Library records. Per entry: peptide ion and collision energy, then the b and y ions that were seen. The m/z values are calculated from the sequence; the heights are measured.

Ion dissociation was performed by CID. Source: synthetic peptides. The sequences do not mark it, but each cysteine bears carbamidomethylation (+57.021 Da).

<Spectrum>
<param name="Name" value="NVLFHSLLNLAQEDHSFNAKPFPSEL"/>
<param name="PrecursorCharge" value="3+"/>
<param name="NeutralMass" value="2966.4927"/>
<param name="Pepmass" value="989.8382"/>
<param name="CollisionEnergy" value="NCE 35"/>
<x>306.169 327.203 348.177 406.227 409.226 445.229 462.769 474.271 575.301 592.298 611.330 687.346 689.350 698.362 740.401 744.859 797.915 811.446 817.445 866.444 888.483 908.929 909.960 924.530 1002.525 1022.492 1038.573 1076.035 1135.576 1140.082 1149.594 1151.657 1188.608 1222.694 1236.626 1262.143 1350.753 1373.685 1377.698 1479.795 1488.712 1594.822 1617.754 1731.881 1745.813 1816.850 1818.913</x>
<RelativeIntensity>4 15 3 1 5 54 1 10 1 3 30 35 77 22 4 20 5 18 33 20 20 16 26 39 10 44 10 75 56 100 16 27 8 16 42 90 5 9 72 8 9 24 9 4 7 4 4</RelativeIntensity>
<ion>"b5++" "b3" "y3" "b7++" "y7++" "y4" "b8++" "b4" "y10++" "y5" "b5" "y12++" "y6" "b6" "b13++" "y13++" "b14++" "b7" "y7" "b15++" "y8" "y16++" "b16++" "b8" "y9" "y18++" "b9" "b19++" "y20++" "b20++" "y10" "b10" "b21++" "b11" "y11" "b22++" "b12" "y12" "y24++" "b13" "y13" "b14" "y14" "b15" "y15" "y16" "b16"</ion>
</Spectrum>

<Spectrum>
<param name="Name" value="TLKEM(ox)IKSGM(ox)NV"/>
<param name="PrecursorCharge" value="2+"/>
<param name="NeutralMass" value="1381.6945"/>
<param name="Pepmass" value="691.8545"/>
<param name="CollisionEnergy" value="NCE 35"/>
<x>215.139 232.129 326.160 343.234 379.165 436.186 456.220 472.277 474.265 502.776 520.741 523.218 576.294 584.789 619.312 633.315 641.331 651.313 732.396 764.397 860.491 911.432 947.523 1004.544 1040.475 1151.580 1168.570 1281.654</x>
<RelativeIntensity>2 1 1 2 3 2 2 14 1 1 2 8 14 100 14 16 6 69 20 14 14 19 4 2 26 7 4 1</RelativeIntensity>
<ion>"b2" "y2" "y6++" "b3" "y3" "y4" "y8++" "b4" "b8++" "b9++" "y9++" "y5" "b10++" "y10++" "b5" "b11++" "y11++" "y6" "b6" "y7" "b7" "y8" "b8" "b9" "y9" "b10" "y10" "y11"</ion>
</Spectrum>

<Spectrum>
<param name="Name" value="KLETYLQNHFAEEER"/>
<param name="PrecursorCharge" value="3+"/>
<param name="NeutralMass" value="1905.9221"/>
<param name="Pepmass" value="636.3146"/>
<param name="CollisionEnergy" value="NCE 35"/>
<x>186.118 217.106 242.186 304.162 317.146 318.174 371.229 390.680 433.204 459.209 472.277 495.766 516.231 562.247 564.296 580.260 633.284 635.340 673.349 718.334 737.870 748.424 768.857 780.352 802.391 833.379 866.912 876.483 889.921 917.411 990.525 1031.454 1127.584 1159.513 1272.597 1274.653 1435.660 1474.733 1536.708</x>
<RelativeIntensity>1 1 4 30 1 1 4 1 11 8 2 1 6 8 31 3 1 1 6 11 6 6 32 35 36 69 7 6 100 9 7 6 1 5 1 1 1 1 1</RelativeIntensity>
<ion>"b3++" "y3++" "b2" "y2" "y5++" "b5++" "b3" "y6++" "y3" "y7++" "b4" "b8++" "y8++" "y4" "b9++" "y9++" "y5" "b5" "b11++" "y11++" "b12++" "b6" "y12++" "y6" "b13++" "y13++" "b14++" "b7" "y14++" "y7" "b8" "y8" "b9" "y9" "y10" "b10" "y11" "b12" "y12"</ion>
</Spectrum>

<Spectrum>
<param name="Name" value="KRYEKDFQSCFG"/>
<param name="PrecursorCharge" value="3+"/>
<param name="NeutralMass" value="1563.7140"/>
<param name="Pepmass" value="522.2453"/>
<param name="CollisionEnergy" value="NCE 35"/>
<x>223.108 285.203 289.158 353.206 383.138 410.719 448.267 470.170 484.253 494.713 548.283 559.235 577.309 591.799 598.229 640.766 671.814 705.404 718.817 745.297 745.348 820.431 860.324 967.500 988.419 1095.558</x>
<RelativeIntensity>10 1 1 1 3 5 12 7 6 1 18 1 1 9 1 1 100 1 1 42 42 1 1 1 1 1</RelativeIntensity>
<ion>"y2" "b2" "b4++" "b5++" "y3" "b6++" "b3" "y4" "b7++" "y8++" "b8++" "y9++" "b4" "b9++" "y5" "y10++" "b10++" "b5" "y11++" "y6" "b11++" "b6" "y7" "b7" "y8" "b8"</ion>
</Spectrum>

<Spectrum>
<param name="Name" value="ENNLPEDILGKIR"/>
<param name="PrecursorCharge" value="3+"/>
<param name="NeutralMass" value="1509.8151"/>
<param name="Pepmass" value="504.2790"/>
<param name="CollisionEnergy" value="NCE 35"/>
<x>175.119 237.163 244.093 288.203 293.705 350.247 358.136 407.761 416.298 471.220 472.282 473.319 520.809 568.273 577.351 586.404 612.317 634.372 691.394 697.315 699.488 812.342 814.515 925.426 943.557 1038.510 1040.610 1095.532</x>
<RelativeIntensity>1 1 1 1 1 1 1 3 1 1 1 1 100 1 4 1 1 4 1 1 1 1 1 1 1 1 1 1</RelativeIntensity>
<ion>"y1" "y4++" "b2" "y2" "y5++" "y6++" "b3" "y7++" "y3" "b4" "y8++" "y4" "y9++" "b5" "y10++" "y5" "b11++" "y11++" "y12++" "b6" "y6" "b7" "y7" "b8" "y8" "b9" "y9" "b10"</ion>
</Spectrum>

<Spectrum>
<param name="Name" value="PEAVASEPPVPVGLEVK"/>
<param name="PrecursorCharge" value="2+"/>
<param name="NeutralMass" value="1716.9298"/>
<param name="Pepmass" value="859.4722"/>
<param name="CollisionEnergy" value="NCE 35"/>
<x>246.181 298.140 375.224 397.208 468.245 469.289 488.308 517.816 545.329 555.277 582.337 644.398 661.372 684.320 710.906 741.451 746.424 781.373 810.946 840.519 878.425 937.572 977.494 1034.625 1074.547 1163.667 1173.615 1230.636 1250.699 1321.736 1343.721 1420.805 1472.763 1491.842 1571.832 1620.884</x>
<RelativeIntensity>1 4 1 4 5 1 1 1 2 3 1 1 1 35 1 16 1 2 1 1 1 3 11 100 1 7 2 1 11 9 1 1 2 1 1 1</RelativeIntensity>
<ion>"y2" "b3" "y3" "b4" "b5" "y9++" "y4" "y10++" "y5" "b6" "y11++" "y6" "y13++" "b7" "y14++" "y7" "y15++" "b8" "y16++" "y8" "b9" "y9" "b10" "y10" "b11" "y11" "b12" "b13" "y12" "y13" "b14" "y14" "b15" "y15" "b16" "y16"</ion>
</Spectrum>

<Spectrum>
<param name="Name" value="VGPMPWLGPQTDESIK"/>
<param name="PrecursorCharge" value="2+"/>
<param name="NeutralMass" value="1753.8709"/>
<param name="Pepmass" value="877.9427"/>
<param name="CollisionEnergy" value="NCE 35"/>
<x>254.150 260.197 347.229 385.190 459.232 476.271 482.243 591.298 637.325 668.323 685.851 692.346 751.371 781.407 799.898 820.405 828.409 838.428 917.457 935.481 974.479 1063.539 1087.563 1164.587 1273.642 1279.614 1370.695 1408.657 1495.689 1501.736 1598.788 1608.773 1655.810</x>
<RelativeIntensity>1 1 2 9 1 6 2 3 1 10 68 4 1 44 43 5 20 11 28 1 100 2 30 2 6 7 96 3 2 2 1 3 1</RelativeIntensity>
<ion>"b3" "y2" "y3" "b4" "y8++" "y4" "b5" "y5" "y11++" "b6" "y12++" "y6" "y13++" "b7" "y14++" "y7" "y15++" "b8" "y8" "b9" "y9" "b10" "y10" "b11" "y11" "b12" "y12" "b13" "b14" "y13" "y14" "b15" "y15"</ion>
</Spectrum>